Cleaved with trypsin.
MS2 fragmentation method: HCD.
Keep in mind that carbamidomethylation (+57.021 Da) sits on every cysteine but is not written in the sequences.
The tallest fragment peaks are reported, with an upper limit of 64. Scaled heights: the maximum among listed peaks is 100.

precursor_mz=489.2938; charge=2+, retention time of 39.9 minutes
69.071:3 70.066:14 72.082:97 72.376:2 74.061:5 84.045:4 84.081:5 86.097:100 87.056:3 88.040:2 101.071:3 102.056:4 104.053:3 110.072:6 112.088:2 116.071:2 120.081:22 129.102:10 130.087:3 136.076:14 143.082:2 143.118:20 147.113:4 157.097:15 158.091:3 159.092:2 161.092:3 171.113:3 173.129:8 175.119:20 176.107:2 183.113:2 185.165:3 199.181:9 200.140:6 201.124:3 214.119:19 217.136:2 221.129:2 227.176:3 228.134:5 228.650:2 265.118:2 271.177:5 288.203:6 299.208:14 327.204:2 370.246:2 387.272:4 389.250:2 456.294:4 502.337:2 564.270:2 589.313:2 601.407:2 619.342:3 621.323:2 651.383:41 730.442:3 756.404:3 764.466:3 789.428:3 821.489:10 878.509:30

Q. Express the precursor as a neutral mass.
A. Taking the proton mass 1.00728 off the m/z and then multiplying by 2 gives 976.573 Da.

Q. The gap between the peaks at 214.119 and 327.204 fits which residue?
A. The observed gap, 113.085, agrees with the residue mass of leucine or isoleucine (L/I), 113.084.

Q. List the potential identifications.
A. VGGIYTVLR, probability 0.99

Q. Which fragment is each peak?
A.
  72.082 imm V
  74.061 imm T
  86.097 imm L/I
  112.088 imm R-NH3
  129.102 a2
  136.076 imm Y
  143.118 int GI-CO
  157.097 b2
  158.091 y1-NH3
  171.113 int GI
  173.129 int TV-CO
  175.119 y1
  183.113 int TV-H2O
  201.124 int TV
  214.119 b3
  228.134 int GGI
  265.118 int YT
  271.177 y2-NH3
  288.203 y2
  299.208 a4
  327.204 b4
  370.246 y3-NH3
  387.272 y3
  651.383 y5
  764.466 y6
  821.489 y7
  878.509 y8

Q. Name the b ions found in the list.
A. b2, b3 and b4.

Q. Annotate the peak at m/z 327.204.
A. You are looking at b4 at m/z 327.204, which corresponds to the first 4 residues (VGGI), charge 1+.